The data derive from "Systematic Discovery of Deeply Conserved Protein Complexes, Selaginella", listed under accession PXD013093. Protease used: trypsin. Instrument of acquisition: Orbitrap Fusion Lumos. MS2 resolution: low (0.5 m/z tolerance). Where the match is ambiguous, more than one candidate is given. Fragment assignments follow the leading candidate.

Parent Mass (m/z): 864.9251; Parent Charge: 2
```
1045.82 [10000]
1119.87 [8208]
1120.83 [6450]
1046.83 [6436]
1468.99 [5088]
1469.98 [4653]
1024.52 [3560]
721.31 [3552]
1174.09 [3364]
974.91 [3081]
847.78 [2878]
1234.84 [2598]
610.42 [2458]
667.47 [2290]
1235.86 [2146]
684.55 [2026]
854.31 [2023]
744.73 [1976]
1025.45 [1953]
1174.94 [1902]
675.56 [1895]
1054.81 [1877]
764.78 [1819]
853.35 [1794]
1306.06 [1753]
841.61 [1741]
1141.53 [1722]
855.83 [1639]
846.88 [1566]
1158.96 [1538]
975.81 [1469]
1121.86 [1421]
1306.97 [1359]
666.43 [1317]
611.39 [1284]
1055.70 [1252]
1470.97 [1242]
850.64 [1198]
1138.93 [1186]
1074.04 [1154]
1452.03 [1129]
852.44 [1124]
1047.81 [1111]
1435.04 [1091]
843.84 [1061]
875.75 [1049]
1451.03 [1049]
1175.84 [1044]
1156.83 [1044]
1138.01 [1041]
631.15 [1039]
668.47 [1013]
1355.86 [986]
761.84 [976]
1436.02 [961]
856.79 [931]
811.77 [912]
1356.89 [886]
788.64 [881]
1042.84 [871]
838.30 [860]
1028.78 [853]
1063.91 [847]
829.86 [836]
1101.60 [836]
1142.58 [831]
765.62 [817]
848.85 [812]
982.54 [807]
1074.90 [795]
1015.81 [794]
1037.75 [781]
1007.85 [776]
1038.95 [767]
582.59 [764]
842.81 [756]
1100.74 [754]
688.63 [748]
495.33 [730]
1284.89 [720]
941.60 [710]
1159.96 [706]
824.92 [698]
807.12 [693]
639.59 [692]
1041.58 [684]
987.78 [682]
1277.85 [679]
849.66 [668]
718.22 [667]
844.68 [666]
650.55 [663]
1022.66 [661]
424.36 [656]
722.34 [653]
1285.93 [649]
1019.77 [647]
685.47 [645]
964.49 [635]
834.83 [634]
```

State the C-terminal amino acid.
Asparagine, i.e. N.

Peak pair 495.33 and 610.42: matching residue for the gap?
The observed gap, 115.09, agrees with the residue mass of aspartate (D), 115.03.

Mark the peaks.
675.56 y6
788.64 y7 +I
875.75 y8 +S
1022.66 y9 +F
1119.87 y10 +P
1234.84 y11 +D
1306.06 y12 +A
1435.04 y13 +E
718.22 y13²⁺
424.36 b3 +FFE
495.33 b4 +A
610.42 b5 +D
941.60 b8 +PFS
1054.81 b9 +I
1284.89 b11 +TE
1355.86 b12 +A
1468.99 b13 +I
1451.03 b13-H2O
582.59 a5
611.39 b5 isotope
1055.70 b9 isotope
1120.83 y10 isotope
1235.86 y11 isotope
1285.93 b11 isotope
1306.97 y12 isotope
1356.89 b12 isotope
1436.02 y13 isotope
1452.03 b13-H2O isotope
1469.98 b13 isotope

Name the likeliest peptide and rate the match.
FFEADPFSITEAIKN [99%]

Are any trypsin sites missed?
1 (after K14).

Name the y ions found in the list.
y6, y7, y8, y9, y10, y11, y12 and y13.